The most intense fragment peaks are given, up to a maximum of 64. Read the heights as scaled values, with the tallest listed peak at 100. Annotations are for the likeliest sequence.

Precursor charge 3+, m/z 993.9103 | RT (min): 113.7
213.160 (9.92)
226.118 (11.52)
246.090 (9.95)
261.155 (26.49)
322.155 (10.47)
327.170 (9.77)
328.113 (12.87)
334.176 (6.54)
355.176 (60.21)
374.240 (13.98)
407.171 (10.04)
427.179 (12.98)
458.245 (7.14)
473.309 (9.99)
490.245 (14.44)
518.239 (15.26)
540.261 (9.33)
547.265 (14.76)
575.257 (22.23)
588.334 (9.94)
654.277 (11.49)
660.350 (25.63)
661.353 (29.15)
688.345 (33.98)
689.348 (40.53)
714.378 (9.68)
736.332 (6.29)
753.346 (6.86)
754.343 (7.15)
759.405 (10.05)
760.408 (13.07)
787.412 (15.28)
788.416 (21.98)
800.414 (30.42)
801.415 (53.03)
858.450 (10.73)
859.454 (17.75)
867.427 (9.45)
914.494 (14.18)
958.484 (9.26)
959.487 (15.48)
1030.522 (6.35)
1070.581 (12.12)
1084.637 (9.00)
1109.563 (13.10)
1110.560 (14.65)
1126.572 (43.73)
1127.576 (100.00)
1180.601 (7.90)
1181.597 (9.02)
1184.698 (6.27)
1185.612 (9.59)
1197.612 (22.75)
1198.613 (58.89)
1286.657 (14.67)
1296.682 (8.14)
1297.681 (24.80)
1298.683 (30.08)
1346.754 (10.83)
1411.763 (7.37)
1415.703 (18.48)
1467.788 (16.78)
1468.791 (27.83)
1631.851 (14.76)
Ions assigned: 787.412 [y7+], 1346.754 [y12+], 714.378 [b8+]
Assignment: ITGGQGVTVGPILLGAAKPVHILNPQATTR
ID confidence: 60%
Not ruled out: something else (prob. 40%)
Measured neutral mass: 2978.709 Da
Likely co-fragmented peptide: LVMNIETDGVISPEEAIR [z=2] - 213.160 [b2+], 458.245 [b4+], 801.415 [b7+], 914.494 [y8+], 1070.581 [y10+], 1185.612 [b11+], 1286.657 [y12+], 1415.703 [y13+]

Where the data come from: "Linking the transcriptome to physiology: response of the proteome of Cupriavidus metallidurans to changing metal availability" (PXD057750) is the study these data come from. The origin of the sample is Cupriavidus metallidurans CH34. Conditions of this sample: medium: Tris-buffered mineral salt medium with sodium gluconate. enzyme=trypsin. The instrument in this experiment was Orbitrap Exploris 480; ions were fragmented by HCD.